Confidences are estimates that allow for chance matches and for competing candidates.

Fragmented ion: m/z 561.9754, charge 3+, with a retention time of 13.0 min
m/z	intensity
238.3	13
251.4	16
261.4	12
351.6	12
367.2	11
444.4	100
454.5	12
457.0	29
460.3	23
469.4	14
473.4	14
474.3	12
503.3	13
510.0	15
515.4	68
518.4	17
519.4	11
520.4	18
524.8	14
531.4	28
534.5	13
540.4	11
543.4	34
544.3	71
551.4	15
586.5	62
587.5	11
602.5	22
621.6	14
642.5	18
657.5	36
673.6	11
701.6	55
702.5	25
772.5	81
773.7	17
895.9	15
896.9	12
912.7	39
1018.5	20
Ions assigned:
y4 444.4
y10 2+ 457.0
b5 460.3
y5 515.4
b6 531.4
y6 586.5
y6 13C 587.5
b7 602.5
y7 657.5
b8 701.6
b8 13C 702.5
b9 772.5
b9 13C 773.7
y10 912.7
Peptide matches:
1. FAAVAAAVAPSAAAAPAEK 0.99
PTMs: none
Elemental formula: C76H122N20O23
Theoretical neutral mass: 1682.8992 Da
Precursor mass error: +3.1 ppm
Explained intensity: 58%
Bonds covered: 9 of 18
Species: Bombyx mori
Order not shown by the fragments: F1-A5, P10-A12, P16-K19

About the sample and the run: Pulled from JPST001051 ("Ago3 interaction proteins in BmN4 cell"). organism=Bombyx mori. Experimental condition: strain: BmN4; material: cell lysate; extract: anti-Ago3 immunoprecipitate. Enzymatic digestion was performed using trypsin. Acquisition details: instrument LTQ Orbitrap Velos, fragmentation CID. Fragment tolerance: 0.5 m/z.